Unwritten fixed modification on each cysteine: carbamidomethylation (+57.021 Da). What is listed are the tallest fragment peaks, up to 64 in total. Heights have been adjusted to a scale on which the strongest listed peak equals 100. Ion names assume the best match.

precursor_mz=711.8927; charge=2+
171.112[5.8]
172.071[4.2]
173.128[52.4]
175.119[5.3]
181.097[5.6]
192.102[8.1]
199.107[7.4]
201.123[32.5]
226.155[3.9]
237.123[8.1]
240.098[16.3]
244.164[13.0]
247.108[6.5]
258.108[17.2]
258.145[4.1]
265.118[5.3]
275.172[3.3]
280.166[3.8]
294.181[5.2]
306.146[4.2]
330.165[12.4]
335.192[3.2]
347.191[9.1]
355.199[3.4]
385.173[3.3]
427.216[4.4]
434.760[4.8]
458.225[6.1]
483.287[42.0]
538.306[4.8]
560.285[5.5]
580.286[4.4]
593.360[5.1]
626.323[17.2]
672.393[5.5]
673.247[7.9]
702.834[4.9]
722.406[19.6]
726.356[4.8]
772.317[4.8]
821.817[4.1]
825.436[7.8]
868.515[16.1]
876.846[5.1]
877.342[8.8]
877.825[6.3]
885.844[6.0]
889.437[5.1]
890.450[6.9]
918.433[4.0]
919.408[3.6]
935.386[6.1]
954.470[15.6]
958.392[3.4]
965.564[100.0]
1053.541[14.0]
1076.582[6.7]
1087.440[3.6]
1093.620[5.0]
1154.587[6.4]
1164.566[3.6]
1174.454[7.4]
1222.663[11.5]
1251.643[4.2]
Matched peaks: 244.164: y2, 672.393: y6, 868.515: y8, 434.760: y8++, 965.564: y9, 483.287: y9++, 1093.620: y10, 1222.663: y11, 201.123: b2, 330.165: b3, 458.225: b4, 226.155: y2-H2O, 355.199: y3-H2O, 1076.582: y10-NH3, 538.306: y10-H2O++, 173.128: a2, 240.098: internal-EQ-H2O, 258.108: internal-EQ, 294.181: internal-PPV
Suggested sequence: TVEQPPVSVIEPK, high
PTMs: none; Formula: C64H107N15O21; Calculated monoisotopic mass: 1421.7766 Da; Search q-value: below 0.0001; Neutral mass: 1421.771 Da; Residues whose order the peaks leave open: T1-V2, P6-V7, S8-E11, P12-K13
Probably co-isolated: GNPTVEVDLYTSK, charge 2, m/z 711.86; its peaks: 172.071: b2, 335.192: y3, 825.436: y7, 954.470: y8, 1053.541: y9, 1154.587: y10, 1251.643: y11

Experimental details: The sample was taken from Cricetulus griseus. Sample details: strain: CHO-K1 (monoclonal antibody producing); material: cells; medium: SFM-II; treatment: temperature shift to 31 °C. The proteins underwent trypsin digestion. Precursors were fragmented using HCD; instrument: Orbitrap Eclipse.